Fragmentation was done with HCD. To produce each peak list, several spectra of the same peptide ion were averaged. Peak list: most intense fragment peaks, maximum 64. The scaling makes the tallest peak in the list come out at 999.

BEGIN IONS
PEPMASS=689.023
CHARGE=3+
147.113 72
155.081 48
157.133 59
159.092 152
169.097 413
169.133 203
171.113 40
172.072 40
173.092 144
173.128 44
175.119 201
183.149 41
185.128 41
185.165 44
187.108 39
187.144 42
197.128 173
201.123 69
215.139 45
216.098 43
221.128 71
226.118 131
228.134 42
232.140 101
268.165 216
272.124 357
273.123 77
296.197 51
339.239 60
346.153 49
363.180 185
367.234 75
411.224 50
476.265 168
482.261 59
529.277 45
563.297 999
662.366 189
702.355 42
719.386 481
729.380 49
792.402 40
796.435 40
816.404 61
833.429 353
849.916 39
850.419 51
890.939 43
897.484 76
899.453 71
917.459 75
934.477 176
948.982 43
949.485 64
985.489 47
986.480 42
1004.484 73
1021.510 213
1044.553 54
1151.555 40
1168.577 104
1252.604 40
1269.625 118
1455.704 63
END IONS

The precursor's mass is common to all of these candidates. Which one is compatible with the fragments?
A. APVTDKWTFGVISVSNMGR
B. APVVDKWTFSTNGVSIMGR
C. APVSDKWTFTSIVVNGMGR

B, APVVDKWTFSTNGVSIMGR.

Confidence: almost certain, 99%
Assigned peaks: immonium W at 159.092 | b2+ at 169.097 | internal-PV-CO at 169.133 | internal-NG at 172.072 | internal-SI-CO at 173.128 | y1+ at 175.119 | internal-VS at 187.108 | internal-PV at 197.128 | internal-SI at 201.123 | internal-TN at 216.098 | y2+ at 232.140 | b3+ at 268.165 | internal-TNG at 273.123 | internal-PVV at 296.197 | a4+ at 339.239 | y3-NH3+ at 346.153 | y3+ at 363.180 | b4+ at 367.234 | internal-PVVD at 411.224 | y4+ at 476.265 | b5+ at 482.261 | internal-VDKW at 529.277 | y5+ at 563.297 | y6+ at 662.366 | b13++ at 702.355 | y7+ at 719.386 | y14++ at 792.402 | b7+ at 796.435 | y8-NH3+ at 816.404 | y8+ at 833.429 | y15++ at 849.916 | y15++ isotope at 850.419 | y16-NH3++ at 890.939 | b8+ at 897.484 | y16++ at 899.453 | b17++ at 917.459 | y9+ at 934.477 | y17++ at 948.982 | y17++ isotope at 949.485 | y10-NH3+ at 1004.484 | y10+ at 1021.510 | b9+ at 1044.553 | y11-NH3+ at 1151.555 | y11+ at 1168.577 | y12-NH3+ at 1252.604 | y12+ at 1269.625 | y13+ at 1455.704